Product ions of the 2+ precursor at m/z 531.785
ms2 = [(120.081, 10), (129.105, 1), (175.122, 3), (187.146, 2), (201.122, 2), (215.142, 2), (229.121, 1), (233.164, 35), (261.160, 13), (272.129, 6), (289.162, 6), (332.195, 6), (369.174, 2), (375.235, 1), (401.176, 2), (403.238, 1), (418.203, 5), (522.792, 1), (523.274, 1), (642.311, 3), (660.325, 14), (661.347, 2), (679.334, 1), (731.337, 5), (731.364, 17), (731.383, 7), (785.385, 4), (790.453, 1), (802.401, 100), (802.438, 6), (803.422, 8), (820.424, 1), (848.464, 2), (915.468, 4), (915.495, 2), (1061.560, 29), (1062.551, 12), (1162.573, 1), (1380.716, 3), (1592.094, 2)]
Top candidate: FIAAEIENR (confidence 0.90)
Modifications: none | Molecular formula: C47H75N13O15 | Matched intensity: 72% | Bond coverage: 7 of 8 | Protein match: TGc domain-containing protein (TASK_LOCUS505, A0A0R3VTE7) | Protein positions: 641-649 | Measured neutral mass: 1061.555 Da
Peak labels: 120.081 -> immonium F, 175.122 -> y1, 233.164 -> a2, 261.160 -> b2, 289.162 -> y2, 332.195 -> b3, 375.235 -> a4, 401.176 -> y3-NH3, 403.238 -> b4, 418.203 -> y3, 523.274 -> precursor-NH3++, 642.311 -> y5-H2O, 660.325 -> y5, 731.364 -> y6, 785.385 -> y7-NH3, 802.401 -> y7, 915.495 -> y8, 1062.551 -> precursor

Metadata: Sample from Taenia hydatigena. Peptides were generated by digestion with trypsin. What were the spectra measured on? TripleTOF 5600.